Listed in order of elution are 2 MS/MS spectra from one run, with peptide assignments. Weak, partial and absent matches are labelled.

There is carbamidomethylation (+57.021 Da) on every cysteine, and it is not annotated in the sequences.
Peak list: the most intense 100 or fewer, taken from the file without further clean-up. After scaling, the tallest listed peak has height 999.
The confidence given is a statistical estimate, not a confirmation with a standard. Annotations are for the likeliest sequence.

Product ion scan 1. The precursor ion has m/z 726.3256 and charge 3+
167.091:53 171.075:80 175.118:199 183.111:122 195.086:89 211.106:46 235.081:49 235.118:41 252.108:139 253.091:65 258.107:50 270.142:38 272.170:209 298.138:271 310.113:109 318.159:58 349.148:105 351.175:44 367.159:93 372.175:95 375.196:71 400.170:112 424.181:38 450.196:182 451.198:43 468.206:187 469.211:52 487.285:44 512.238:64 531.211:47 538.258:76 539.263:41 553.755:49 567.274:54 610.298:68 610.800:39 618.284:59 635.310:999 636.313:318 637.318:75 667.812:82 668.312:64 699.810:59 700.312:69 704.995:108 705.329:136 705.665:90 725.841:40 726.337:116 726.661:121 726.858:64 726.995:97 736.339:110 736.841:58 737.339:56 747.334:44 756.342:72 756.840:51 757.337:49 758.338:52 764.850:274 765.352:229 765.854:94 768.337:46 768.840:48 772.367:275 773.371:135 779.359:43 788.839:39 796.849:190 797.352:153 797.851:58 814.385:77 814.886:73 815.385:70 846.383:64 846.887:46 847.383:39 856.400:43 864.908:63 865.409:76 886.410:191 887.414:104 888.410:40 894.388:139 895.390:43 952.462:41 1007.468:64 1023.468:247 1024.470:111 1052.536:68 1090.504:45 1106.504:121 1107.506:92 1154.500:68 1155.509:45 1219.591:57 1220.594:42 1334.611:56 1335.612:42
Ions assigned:
ion	m/z
y1	175.12
y3	375.20
y4	538.26
y5	635.31
y5++	318.16
y6	772.37
y7	886.41
y8	1023.47
y8++	512.24
y11++	699.81
y12++	768.34
y13++	796.85
y14++	846.38
b2	211.11
b3	298.14
b8	779.36
b9	894.39
b10	1007.47
b11	1154.50
y5-NH3	618.28
y9-CH4SO	1106.50
y10-CH4SO	1219.59
y11-CH4SO	1334.61
y11-CH4SO++	667.81
y12-CH4SO++	736.34
y13-CH4SO++	764.85
y14-CH4SO++	814.39
b4-H2O	367.16
b5-H2O	468.21
b6-H2O	567.27
b11-CH4SO	1090.50
a2	183.11
a3	270.14
prec-CH4SO+++	705.00
int GH-CO	167.09
int GH	195.09
int HP	235.12
int HN	252.11
int HD	253.09
int GHD	310.11
b5-H2O iso1	469.21
y4 iso1	539.26
y5 iso1	636.31
y5 iso2	637.32
y11-CH4SO++ iso1	668.31
y11++ iso1	700.31
prec-CH4SO+++ iso1	705.33
prec-CH4SO+++ iso2	705.67
y12-CH4SO++ iso1	736.84
y12-CH4SO++ iso2	737.34
y13-CH4SO++ iso1	765.35
y13-CH4SO++ iso2	765.85
y12++ iso1	768.84
y6 iso1	773.37
y13++ iso1	797.35
y13++ iso2	797.85
y14-CH4SO++ iso1	814.89
y14-CH4SO++ iso2	815.39
y14++ iso1	846.89
y14++ iso2	847.38
y7 iso1	887.41
y7 iso2	888.41
b9 iso1	895.39
y8 iso1	1024.47
y9-CH4SO iso1	1107.51
b11 iso1	1155.51
y10-CH4SO iso1	1220.59
y11-CH4SO iso1	1335.61
Match: [-17.0265]-QVSSTVGHDLM[+15.9949]HNHPYAER
Chance of being right: 99%

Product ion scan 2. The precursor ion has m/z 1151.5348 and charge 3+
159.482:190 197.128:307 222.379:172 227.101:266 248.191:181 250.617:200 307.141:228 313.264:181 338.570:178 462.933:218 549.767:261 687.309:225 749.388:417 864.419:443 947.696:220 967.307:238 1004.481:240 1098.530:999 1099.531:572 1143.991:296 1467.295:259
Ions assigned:
ion	m/z
y6	749.39
y7	864.42
y9	1098.53
y9++	549.77
y9 iso1	1099.53
Match: QIENGVVDAYTHVMEQYLTYPHDAFLQDR
Chance of being right: 60%
Also possible: other - 40%

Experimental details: The sample under study is from Flavobacterium johnsoniae UW101. Experimental condition: strain: UW101; material: soluble fraction; extract: SDS-PAGE gel bands, trypsin digest. Protease for the digest: trypsin. Acquired on Orbitrap Fusion Lumos.